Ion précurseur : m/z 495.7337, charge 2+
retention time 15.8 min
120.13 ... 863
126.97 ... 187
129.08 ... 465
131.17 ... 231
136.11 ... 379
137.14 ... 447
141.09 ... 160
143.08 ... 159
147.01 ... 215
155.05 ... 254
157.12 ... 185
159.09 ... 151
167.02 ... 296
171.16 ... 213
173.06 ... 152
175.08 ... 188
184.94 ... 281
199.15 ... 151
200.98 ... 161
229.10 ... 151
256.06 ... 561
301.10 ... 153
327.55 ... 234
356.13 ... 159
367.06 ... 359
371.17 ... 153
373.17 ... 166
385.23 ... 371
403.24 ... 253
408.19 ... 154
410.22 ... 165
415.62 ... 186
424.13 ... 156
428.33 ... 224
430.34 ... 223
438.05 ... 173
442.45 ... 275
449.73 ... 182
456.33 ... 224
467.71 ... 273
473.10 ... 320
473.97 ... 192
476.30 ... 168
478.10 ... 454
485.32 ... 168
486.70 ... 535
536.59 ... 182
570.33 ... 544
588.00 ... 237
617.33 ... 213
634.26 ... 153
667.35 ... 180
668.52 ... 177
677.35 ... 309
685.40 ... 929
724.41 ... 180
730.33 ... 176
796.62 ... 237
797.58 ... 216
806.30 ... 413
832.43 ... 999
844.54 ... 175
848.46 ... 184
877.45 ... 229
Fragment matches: 155.05 [y(1)] | 256.06 [y(2)] | 385.23 [y(3)] | 456.33 [y(4)] | 570.33 [y(5)] | 685.40 [y(6)] | 832.43 [y(7)] | 159.09 [b(2)] | 137.14 [y(1)-18] | 667.35 [y(6)-18] | 141.09 [b(2)-18] | 403.24 [b(4)-18] | 131.17 [a(2)] | 486.70 [prec-18^2] | 120.13 [F immonium]
ID: GTFDNAETK(+8)
Certainty: 0.99
Lower-ranked matches: none close
Calculated mass: 989.4545 Da | Mass error: -1.7 ppm | Bond coverage: 7 of 8 | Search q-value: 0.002 | Taxon: Homo sapiens | Neutral mass: 989.453 Da | Order taken from the database: G1-T2

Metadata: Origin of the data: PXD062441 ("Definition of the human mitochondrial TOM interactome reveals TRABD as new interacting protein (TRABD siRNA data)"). The sample analysed here came from Homo sapiens. Recorded for this sample: strain: HEK293 Flp-In T-REx; material: whole cell lysate; medium: SILAC DMEM high glucose with 10% dialyzed FBS; time: 72 h after siRNA transfection; silac mix: TRABD siRNA versus non-targeting siRNA. The protein sample was treated with trypsin for digestion. These are HCD spectra acquired on Orbitrap Ascend. The fragment scans are low resolution (about ±0.5 m/z).